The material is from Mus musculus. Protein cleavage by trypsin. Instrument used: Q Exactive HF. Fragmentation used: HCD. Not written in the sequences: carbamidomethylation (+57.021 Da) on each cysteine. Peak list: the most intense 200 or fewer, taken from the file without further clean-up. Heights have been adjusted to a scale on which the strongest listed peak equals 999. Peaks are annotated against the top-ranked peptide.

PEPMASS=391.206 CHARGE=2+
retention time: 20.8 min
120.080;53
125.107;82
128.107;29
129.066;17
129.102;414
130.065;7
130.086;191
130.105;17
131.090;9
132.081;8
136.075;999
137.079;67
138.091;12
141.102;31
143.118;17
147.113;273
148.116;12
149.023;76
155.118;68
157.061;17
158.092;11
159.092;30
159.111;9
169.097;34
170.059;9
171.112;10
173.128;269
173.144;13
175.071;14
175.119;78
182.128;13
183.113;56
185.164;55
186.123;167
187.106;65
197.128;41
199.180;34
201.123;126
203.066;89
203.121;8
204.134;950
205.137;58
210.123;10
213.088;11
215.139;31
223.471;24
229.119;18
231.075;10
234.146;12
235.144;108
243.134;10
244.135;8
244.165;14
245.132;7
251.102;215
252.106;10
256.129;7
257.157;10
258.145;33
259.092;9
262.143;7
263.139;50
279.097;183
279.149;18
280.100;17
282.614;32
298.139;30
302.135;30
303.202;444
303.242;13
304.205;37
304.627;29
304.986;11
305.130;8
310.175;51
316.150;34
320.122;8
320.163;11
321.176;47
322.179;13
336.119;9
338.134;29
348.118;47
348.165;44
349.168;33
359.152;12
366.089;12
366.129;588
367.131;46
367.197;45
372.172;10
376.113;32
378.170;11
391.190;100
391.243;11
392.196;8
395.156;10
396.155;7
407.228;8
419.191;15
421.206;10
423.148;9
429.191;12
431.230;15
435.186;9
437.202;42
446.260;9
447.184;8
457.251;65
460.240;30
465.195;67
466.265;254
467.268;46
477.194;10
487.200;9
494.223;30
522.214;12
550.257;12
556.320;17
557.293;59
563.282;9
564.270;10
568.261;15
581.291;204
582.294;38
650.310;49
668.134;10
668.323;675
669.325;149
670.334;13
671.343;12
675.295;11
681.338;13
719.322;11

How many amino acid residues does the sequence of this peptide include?
7 residues long.

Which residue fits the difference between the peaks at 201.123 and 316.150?
Taking the difference yields 115.027, in agreement with aspartate (D), residue mass 115.027.

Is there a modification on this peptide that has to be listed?
No, there is none to report.

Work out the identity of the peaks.
- y1 +K, 147.113
- y2 +G, 204.134
- y3 +V, 303.202
- y4 +Y, 466.265
- y5 +D, 581.291
- y6 +S, 668.323
- b2 +LS, 201.123
- b3 +D, 316.150
- y1-H2O, 129.102
- y1-NH3, 130.086
- y2-H2O, 186.123
- y2-NH3, 187.106
- y5-H2O, 563.282
- y5-NH3, 564.270
- y6-H2O, 650.310
- b2-H2O, 183.113
- b3-H2O, 298.139
- a2, 173.128
- int SD-CO, 175.071
- int SD, 203.066
- int YV-CO, 235.144
- int DY-CO, 251.102
- int YV, 263.139
- int DY, 279.097
- int SDY-H2O, 348.118
- int SDY, 366.129
- int DYVG, 435.186
- int SDYV, 465.195
- imm(Y), 136.075
- y1-H2O 13C, 130.105
- y1-NH3 13C, 131.090
- imm(Y) 13C, 137.079
- y1 13C, 148.116
- y2 13C, 205.137
- int DY-CO 13C, 252.106
- int DY 13C, 280.100
- y3 13C, 304.205
- int SDY 13C, 367.131
- y4 13C, 467.268
- y5 13C, 582.294
- y6 13C, 669.325
- y6 13C2, 670.334

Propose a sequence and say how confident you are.
LSDYVGK
Confidence: 99%

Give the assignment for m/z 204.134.
The ion y2 gives the peak at m/z 204.134; it corresponds to the last 2 residues (GK), charge 1+.

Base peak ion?
Peak m/z 136.075 -> imm(Y): the immonium ion of tyrosine.